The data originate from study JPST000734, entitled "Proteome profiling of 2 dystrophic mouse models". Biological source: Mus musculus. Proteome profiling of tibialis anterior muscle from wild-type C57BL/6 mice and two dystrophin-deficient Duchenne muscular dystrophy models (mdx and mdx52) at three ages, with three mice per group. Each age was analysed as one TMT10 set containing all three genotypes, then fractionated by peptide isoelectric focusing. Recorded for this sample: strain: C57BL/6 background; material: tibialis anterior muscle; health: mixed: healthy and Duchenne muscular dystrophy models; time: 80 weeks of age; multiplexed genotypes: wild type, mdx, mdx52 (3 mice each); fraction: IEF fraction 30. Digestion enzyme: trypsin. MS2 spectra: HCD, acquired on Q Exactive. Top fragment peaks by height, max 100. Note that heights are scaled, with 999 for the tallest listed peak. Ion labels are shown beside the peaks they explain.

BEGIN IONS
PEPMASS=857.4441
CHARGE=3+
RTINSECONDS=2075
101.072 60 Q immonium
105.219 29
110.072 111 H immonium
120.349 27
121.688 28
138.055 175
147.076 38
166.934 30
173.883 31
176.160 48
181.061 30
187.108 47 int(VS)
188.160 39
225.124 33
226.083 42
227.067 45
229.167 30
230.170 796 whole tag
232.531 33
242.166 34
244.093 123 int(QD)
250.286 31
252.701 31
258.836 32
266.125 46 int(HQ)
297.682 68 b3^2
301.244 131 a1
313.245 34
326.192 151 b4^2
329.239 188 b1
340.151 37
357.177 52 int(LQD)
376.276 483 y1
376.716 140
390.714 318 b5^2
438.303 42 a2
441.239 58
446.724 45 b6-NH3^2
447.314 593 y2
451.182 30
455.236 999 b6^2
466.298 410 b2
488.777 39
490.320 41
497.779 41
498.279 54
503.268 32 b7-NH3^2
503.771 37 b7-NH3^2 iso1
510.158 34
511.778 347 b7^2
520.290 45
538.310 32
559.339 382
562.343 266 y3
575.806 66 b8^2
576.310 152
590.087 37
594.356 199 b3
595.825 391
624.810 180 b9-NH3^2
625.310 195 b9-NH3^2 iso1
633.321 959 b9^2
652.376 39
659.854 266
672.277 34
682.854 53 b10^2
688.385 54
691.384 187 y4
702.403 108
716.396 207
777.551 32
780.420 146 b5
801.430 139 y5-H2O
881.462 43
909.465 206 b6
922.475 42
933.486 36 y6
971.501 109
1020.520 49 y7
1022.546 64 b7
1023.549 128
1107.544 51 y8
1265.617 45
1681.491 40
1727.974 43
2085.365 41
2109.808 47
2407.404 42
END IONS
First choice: (tmt)-VHQGEELQDVVSSNQEDAK(tmt) [0.99]
PTMs: a TMT 6/10/11-plex tag on the N-terminus and a TMT 6/10/11-plex tag on K19; Elemental formula: C102[13C]8H178N28[15N]2O40; Mass error: +3.1 ppm; Cleavages seen: 17 of 18; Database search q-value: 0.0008; Protein match: Solute carrier family 26 member 6 (Slc26a6, Q8CIW6); Residues: 632-650; Species: Mus musculus; Neutral mass: 2569.310 Da